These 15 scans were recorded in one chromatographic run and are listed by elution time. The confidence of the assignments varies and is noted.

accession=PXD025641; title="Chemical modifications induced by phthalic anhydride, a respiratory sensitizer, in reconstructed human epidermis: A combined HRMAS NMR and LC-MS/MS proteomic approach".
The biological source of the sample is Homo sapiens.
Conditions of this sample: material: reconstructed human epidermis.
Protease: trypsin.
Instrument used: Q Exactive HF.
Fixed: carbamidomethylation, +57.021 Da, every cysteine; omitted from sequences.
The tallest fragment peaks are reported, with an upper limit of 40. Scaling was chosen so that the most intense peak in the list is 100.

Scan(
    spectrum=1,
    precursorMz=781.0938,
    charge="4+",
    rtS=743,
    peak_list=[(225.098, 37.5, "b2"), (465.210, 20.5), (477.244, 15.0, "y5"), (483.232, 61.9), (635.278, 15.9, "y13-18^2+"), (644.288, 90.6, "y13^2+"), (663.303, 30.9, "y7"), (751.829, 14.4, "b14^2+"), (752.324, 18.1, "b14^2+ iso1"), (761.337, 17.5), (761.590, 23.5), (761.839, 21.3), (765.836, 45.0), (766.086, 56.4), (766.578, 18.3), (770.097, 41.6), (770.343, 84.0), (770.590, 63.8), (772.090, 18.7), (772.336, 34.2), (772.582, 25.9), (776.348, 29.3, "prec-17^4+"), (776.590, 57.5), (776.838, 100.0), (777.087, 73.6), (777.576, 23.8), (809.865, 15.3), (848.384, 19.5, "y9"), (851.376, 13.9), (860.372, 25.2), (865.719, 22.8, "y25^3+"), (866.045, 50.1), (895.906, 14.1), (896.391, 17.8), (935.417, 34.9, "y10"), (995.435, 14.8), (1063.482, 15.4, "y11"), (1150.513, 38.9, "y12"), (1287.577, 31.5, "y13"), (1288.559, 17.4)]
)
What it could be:
1. HSGSRHHEASTQ(+0.98)ADSSRHSQSGQGESAGSR via the M+2 peak (likely)
2. HSGSRHHEASTQADSSRHSQSGQGESAGSR via the M+3 peak (long shot)
Either deamidation, or the instrument picked a heavier isotope.
Precursor neutral mass: 3120.346 Da (M+2 peak)

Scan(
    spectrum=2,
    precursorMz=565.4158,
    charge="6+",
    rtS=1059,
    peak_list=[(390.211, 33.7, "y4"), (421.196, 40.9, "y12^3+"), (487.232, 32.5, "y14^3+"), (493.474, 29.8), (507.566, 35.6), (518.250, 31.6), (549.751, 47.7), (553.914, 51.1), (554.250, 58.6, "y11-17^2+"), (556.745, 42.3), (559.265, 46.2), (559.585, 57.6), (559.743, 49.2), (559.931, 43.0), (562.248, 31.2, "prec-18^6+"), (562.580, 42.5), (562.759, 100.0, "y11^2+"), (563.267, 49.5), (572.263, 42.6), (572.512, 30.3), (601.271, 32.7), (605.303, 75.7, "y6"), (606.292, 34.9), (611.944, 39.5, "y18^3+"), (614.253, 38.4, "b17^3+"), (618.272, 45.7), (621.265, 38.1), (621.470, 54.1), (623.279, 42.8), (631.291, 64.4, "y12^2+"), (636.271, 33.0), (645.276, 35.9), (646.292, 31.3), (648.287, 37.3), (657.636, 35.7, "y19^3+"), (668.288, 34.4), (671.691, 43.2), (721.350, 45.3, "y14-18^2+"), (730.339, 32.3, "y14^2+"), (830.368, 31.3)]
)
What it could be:
1. QRSSHSESSDSEVHSEASPTHSGHTHSQAGSR via the M+1 peak (toss-up)
2. Q(+0.98)RSSHSESSDSEVHSEASPTHSGHTHSQAGSR (long shot)
Either deamidation, or the instrument picked a heavier isotope.
Precursor neutral mass: 3386.451 Da (M+1 peak)

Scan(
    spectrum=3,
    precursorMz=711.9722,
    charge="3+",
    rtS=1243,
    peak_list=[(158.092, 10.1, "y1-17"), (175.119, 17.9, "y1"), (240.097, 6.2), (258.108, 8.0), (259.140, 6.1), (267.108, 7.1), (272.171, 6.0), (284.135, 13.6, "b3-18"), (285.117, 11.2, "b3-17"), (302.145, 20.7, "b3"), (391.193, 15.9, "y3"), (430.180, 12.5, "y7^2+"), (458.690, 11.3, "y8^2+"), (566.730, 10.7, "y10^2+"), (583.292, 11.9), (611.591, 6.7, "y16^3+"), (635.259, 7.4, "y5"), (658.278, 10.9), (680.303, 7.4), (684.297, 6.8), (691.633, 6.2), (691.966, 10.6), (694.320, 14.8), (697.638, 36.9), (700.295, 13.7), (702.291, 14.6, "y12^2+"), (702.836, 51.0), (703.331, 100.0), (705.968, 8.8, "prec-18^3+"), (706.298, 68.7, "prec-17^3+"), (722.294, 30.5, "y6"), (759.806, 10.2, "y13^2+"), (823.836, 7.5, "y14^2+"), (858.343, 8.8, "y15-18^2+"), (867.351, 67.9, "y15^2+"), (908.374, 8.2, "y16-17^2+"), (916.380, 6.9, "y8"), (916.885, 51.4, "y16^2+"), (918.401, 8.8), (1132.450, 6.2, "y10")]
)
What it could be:
1. GSR(+0.98)VSQDRDSEGHSEDSER (very likely)
Error: -0.3 ppm | Share of listed intensity explained: 58% | Precursor neutral mass: 2132.895 Da

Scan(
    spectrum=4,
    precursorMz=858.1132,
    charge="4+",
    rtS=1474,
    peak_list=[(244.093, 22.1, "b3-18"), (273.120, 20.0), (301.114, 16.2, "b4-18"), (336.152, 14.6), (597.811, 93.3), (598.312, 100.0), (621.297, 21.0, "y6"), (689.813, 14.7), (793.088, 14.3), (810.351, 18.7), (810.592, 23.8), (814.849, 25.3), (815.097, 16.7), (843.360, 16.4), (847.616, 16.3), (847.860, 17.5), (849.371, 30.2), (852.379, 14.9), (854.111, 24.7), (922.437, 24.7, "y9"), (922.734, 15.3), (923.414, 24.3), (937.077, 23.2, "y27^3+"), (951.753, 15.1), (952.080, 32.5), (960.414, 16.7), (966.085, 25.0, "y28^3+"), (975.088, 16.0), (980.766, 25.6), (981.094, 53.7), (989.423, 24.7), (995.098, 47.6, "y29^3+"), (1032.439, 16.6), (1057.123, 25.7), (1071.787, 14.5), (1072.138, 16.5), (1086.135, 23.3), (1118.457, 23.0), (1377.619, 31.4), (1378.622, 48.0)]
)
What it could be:
1. SSSGQSSGYTQHGSGSGHSSSYEQHGSR(+0.98)SGQSSR (long shot)
Precursor neutral mass: 3428.424 Da

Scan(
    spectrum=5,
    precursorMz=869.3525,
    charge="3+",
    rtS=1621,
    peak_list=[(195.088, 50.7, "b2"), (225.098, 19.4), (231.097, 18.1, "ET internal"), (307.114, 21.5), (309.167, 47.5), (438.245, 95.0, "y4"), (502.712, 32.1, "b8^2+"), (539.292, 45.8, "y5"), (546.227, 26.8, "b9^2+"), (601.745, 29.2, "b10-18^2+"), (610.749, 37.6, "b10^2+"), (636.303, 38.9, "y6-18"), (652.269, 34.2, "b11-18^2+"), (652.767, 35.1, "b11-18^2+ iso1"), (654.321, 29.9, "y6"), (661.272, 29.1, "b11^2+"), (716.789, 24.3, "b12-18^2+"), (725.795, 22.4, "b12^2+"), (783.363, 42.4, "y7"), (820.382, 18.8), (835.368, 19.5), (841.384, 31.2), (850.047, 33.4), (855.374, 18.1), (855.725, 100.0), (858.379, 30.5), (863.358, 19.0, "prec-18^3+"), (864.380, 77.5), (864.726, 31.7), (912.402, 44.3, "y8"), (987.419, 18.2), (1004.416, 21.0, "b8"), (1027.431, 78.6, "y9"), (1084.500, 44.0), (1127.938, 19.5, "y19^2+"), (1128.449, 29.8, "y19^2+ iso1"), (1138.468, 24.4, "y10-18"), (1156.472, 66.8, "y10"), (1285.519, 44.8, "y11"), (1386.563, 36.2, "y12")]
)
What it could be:
1. GHR(+0.98)HQEEESETEEDEEDTPGHK (very likely)
Error: -3.1 ppm | Share of listed intensity explained: 66% | Precursor neutral mass: 2605.036 Da

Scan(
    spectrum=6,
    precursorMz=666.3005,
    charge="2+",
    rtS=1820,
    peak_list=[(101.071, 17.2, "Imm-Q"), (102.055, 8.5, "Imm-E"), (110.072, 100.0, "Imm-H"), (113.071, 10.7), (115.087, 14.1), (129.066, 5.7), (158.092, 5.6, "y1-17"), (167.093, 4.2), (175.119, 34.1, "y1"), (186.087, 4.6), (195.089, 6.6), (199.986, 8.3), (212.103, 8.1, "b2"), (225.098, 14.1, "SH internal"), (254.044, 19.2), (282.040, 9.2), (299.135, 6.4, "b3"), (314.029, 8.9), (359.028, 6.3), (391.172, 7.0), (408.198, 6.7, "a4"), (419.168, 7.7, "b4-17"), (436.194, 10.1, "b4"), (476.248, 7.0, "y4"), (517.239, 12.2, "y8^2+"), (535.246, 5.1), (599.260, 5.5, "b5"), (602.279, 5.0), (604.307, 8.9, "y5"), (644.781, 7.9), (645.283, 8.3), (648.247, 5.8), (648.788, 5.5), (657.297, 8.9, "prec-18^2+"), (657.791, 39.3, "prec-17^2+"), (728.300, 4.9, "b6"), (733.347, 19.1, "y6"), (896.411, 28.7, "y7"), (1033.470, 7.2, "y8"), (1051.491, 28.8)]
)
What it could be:
1. (+26.02)-QGSHYEQSVDR (likely)
Precursor neutral mass: 1330.586 Da

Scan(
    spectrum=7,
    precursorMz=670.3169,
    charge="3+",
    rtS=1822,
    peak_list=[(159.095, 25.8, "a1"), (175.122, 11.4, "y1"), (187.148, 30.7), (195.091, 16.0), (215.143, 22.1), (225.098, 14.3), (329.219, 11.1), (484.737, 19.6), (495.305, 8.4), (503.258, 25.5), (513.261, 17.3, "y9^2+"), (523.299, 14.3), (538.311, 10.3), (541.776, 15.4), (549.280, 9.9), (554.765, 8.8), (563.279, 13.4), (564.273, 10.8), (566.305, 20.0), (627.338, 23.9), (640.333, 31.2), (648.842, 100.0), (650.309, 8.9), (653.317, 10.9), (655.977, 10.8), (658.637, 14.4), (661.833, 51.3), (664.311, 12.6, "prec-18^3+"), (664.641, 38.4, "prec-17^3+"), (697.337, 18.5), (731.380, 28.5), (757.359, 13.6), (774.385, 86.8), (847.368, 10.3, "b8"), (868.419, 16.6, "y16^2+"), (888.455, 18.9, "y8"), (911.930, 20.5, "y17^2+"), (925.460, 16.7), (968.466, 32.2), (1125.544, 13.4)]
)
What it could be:
1. WSGSASRN(+0.98)HHGSAQEQLR (likely)
2. WSGSASR(+0.98)NHHGSAQEQLR (long shot)
Too few site-determining ions to place the modification firmly.
Precursor neutral mass: 2007.929 Da

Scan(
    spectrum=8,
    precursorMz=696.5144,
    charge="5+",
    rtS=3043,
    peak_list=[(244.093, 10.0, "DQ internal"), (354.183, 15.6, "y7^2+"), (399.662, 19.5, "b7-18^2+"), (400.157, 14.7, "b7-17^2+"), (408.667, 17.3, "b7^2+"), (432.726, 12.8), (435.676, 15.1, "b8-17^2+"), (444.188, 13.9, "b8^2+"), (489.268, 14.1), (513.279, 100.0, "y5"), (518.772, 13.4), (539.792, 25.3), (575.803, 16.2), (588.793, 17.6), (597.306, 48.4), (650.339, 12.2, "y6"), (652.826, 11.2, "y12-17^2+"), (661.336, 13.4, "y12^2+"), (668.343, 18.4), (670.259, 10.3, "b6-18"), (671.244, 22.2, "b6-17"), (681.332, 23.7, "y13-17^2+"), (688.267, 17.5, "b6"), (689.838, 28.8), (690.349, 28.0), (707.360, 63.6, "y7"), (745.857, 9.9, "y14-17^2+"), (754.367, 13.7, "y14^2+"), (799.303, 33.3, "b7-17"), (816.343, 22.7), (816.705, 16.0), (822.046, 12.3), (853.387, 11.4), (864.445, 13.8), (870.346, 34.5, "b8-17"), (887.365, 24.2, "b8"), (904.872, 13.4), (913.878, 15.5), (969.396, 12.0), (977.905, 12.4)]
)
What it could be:
1. QGSHYDQAQDSSRHSASQEGQ(+0.98)DTIRGHPGPSR via the M+1 peak (very likely)
Share of listed intensity explained: 58% | Precursor neutral mass: 3477.536 Da (M+1 peak)

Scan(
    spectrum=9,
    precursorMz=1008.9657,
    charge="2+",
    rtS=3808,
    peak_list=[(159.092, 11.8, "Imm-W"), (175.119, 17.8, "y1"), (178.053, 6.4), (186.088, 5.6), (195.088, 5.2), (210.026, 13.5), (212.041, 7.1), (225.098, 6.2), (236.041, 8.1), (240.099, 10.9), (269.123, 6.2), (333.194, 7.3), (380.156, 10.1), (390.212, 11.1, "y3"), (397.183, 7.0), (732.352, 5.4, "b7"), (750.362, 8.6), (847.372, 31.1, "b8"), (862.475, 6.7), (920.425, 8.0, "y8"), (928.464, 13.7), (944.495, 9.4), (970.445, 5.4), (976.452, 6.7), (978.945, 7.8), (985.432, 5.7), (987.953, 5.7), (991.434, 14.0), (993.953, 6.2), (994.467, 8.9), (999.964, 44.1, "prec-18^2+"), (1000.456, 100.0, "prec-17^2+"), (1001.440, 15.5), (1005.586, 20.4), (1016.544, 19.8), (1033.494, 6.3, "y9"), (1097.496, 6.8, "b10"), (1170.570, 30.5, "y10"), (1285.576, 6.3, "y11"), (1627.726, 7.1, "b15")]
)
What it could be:
1. WSGSASRN(+0.98)HLGSAWEQSR (very likely)
Error: -1.5 ppm | Share of listed intensity explained: 54% | Precursor neutral mass: 2015.917 Da

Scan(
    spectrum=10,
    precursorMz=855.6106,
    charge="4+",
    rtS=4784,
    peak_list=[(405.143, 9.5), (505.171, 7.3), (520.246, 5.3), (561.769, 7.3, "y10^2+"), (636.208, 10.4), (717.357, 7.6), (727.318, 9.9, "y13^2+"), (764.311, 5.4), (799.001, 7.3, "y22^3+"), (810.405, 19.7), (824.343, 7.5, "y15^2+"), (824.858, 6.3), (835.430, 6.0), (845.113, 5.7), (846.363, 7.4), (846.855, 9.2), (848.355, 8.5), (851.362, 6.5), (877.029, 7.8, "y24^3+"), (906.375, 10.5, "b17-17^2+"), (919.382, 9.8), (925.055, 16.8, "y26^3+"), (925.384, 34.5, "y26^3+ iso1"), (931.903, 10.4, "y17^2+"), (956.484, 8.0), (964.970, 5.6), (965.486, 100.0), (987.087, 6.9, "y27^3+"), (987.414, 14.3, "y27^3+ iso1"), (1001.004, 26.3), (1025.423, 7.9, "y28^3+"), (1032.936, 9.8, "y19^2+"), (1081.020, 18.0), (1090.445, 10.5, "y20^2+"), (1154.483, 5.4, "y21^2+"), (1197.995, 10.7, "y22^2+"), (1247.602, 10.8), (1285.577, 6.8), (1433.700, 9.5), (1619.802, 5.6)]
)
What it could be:
1. TSRN(+0.98)WGSSFSQDSDSQGHSEDSERWSGSASR via the M+1 peak (likely)
2. TSRNWGSSFSQDSDSQGHSEDSERWSGSASR via the M+2 peak (long shot)
Either deamidation, or the instrument picked a heavier isotope.
Precursor neutral mass: 3418.413 Da (M+1 peak)

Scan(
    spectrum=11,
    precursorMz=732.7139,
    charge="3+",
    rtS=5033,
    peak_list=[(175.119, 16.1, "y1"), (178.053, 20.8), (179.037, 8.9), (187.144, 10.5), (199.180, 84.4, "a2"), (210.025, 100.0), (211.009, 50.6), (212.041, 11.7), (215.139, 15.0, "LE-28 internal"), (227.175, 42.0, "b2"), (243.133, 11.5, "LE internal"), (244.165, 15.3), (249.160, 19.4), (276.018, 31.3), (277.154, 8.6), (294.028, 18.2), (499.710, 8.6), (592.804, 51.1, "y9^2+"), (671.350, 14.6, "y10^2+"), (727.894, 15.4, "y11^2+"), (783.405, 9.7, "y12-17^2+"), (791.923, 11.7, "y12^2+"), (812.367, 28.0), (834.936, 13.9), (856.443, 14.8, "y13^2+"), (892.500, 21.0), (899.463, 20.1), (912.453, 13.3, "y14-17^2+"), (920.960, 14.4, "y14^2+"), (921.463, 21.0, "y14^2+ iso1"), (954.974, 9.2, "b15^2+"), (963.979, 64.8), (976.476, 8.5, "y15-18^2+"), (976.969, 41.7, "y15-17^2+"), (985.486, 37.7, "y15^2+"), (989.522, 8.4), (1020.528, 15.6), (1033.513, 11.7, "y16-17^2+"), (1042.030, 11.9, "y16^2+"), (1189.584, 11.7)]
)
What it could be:
1. ILEEEQLR(+0.98)PEREEQQLR (near certain)
Error: +0.7 ppm | Share of listed intensity explained: 48% | Precursor neutral mass: 2195.120 Da

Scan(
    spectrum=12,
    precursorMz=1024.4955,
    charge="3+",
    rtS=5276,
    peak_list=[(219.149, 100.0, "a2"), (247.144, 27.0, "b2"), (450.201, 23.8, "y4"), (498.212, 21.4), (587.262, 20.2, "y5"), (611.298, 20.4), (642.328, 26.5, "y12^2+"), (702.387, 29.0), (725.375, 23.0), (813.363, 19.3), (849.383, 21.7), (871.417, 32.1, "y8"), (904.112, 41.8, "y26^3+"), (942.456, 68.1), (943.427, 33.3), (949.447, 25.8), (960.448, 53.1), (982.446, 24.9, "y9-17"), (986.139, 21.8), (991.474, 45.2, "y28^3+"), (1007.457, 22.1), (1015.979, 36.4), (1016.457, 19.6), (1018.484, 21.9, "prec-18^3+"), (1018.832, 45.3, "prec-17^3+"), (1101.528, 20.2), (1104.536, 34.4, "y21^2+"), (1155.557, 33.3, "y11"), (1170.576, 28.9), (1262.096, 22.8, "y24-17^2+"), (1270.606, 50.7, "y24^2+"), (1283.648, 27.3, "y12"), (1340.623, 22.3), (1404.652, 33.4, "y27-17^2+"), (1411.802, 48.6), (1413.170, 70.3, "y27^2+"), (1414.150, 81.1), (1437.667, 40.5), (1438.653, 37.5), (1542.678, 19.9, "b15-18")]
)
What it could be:
1. VFN(+0.98)GLSNMGSHTGKELDKGVQGLNHGMDK (very likely)
Error: +1.5 ppm | Share of listed intensity explained: 50% | Precursor neutral mass: 3070.465 Da

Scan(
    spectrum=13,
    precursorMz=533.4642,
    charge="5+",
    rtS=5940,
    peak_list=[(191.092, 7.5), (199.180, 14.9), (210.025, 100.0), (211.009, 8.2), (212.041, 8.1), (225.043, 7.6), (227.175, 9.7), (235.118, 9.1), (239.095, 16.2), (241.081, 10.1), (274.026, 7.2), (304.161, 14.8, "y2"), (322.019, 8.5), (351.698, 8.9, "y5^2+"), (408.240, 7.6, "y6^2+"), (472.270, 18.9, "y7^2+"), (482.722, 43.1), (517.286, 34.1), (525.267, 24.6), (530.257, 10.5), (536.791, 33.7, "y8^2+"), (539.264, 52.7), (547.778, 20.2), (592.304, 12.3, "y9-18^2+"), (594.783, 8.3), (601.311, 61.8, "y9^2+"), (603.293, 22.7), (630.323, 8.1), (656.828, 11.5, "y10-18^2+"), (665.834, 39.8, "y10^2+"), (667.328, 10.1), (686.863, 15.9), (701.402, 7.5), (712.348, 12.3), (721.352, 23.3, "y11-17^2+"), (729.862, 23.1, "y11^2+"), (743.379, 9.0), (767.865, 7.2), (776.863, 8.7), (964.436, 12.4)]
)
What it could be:
1. QYREEEQLQQEEEQLLREER via the M+1 peak (very likely)
Share of listed intensity explained: 33% | Precursor neutral mass: 2662.285 Da (M+1 peak)

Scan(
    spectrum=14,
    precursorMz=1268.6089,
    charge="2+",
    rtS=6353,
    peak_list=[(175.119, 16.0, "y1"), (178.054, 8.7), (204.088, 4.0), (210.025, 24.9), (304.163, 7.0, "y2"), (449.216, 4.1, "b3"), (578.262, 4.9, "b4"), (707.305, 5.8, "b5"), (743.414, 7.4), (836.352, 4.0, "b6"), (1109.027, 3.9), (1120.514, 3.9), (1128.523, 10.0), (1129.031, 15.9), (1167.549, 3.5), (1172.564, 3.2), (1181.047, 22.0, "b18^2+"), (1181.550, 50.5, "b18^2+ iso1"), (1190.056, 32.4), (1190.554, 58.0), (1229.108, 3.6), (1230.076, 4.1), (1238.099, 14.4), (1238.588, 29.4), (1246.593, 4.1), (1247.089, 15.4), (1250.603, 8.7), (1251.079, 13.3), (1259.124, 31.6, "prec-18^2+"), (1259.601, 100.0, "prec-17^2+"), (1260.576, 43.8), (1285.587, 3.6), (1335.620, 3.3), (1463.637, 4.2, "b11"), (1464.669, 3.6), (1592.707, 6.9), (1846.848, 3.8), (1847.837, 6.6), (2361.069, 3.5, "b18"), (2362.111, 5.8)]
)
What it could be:
1. YREEEELQQEEEQLLREER via the M+1 peak (very likely)
Share of listed intensity explained: 42% | Precursor neutral mass: 2535.203 Da (M+1 peak)

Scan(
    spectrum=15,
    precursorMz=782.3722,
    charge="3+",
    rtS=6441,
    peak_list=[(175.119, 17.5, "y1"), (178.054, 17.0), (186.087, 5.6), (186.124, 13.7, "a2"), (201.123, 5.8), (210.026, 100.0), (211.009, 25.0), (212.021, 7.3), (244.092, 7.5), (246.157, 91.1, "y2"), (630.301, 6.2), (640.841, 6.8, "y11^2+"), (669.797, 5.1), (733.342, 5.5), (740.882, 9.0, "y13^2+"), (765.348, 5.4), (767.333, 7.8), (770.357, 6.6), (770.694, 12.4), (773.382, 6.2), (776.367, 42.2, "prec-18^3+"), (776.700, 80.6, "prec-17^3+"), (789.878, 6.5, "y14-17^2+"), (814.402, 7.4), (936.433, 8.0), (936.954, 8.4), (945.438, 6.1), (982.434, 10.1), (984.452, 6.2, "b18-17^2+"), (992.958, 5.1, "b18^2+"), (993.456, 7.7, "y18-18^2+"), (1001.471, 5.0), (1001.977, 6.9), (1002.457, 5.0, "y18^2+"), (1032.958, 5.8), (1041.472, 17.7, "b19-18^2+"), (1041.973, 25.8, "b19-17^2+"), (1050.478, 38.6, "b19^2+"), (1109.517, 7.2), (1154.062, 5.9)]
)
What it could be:
1. NVQDAIADAEQRGEHALKDAR with a potassium ion in place of a proton (+37.956 Da) (unlocalised) (toss-up)
Precursor neutral mass: 2344.095 Da